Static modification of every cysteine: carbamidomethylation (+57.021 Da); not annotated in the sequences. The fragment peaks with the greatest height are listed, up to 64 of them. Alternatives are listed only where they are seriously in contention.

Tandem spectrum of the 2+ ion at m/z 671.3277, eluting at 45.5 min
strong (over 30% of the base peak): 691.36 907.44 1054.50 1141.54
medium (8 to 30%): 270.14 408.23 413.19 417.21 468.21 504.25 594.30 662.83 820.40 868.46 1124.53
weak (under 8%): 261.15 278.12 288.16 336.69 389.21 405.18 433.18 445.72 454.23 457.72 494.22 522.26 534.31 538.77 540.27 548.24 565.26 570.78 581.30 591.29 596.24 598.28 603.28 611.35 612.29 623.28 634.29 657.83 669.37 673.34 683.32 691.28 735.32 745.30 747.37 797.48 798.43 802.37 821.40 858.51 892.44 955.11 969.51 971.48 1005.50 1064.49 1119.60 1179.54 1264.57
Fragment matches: y3 at 261.15, y4 at 408.23, y5 at 594.30, y6 at 691.36, y7 at 820.40, y8 at 907.44, y9 at 1054.50, y10 at 1141.54, b3 at 288.16, b5 at 522.26, b3-H2O at 270.14, b4-H2O at 417.21, b5-H2O at 504.25, parent-NH3 2+ at 662.83
Leading candidate: SLSFSEPWFGGK (firm)
Monoisotopic mass: 1340.6401 Da
Precursor error: +0.6 ppm
Share of listed intensity explained: 65%
Cleavages seen: 8 of 11
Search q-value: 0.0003
Order not shown by the fragments: S1-L2, G10-K12

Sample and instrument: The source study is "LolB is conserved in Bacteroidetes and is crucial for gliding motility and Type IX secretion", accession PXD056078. In terms of species, the sample is from Flavobacterium johnsoniae. Digestion enzyme: trypsin. Instrument: timsTOF Pro.